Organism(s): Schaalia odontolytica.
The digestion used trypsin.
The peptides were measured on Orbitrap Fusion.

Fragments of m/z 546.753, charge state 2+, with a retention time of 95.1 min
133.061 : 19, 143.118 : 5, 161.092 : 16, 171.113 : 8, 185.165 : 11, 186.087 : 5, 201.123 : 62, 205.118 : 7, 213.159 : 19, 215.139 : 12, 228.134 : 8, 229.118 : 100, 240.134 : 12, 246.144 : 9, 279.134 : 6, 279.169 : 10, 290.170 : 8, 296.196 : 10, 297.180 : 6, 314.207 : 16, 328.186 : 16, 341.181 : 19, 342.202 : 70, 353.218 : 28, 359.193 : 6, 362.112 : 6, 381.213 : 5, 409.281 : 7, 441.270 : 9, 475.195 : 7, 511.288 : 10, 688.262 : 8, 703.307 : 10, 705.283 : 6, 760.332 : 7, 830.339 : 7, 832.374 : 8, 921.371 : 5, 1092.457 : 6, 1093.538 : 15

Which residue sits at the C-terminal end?
Asparagine, written N.

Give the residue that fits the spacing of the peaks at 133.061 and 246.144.
A difference of 113.083 is observed; it matches leucine or isoleucine (L/I), residue mass 113.084.

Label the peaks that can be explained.
- 133.061: y1 +N
- 246.144: y2 +L
- 229.118: b2 +DI
- 703.307: b6
- 760.332: b7 +G
- 228.134: y2-18
- 830.339: b8-17
- 201.123: a2
- 362.112: internal SC[Carbamidomethyl]N
- 475.195: internal ISC[Carbamidomethyl]N

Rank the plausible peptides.
DISC[Carbamidomethyl]NLGSLN
Est. probability: 0.99
Also possible: nothing close

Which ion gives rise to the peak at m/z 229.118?
The peak at m/z 229.118 is the ion b2, which here means the first 2 residues (DI), charge 1+.

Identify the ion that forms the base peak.
m/z 229.118, ion b2, the first 2 residues (DI), charge 1+.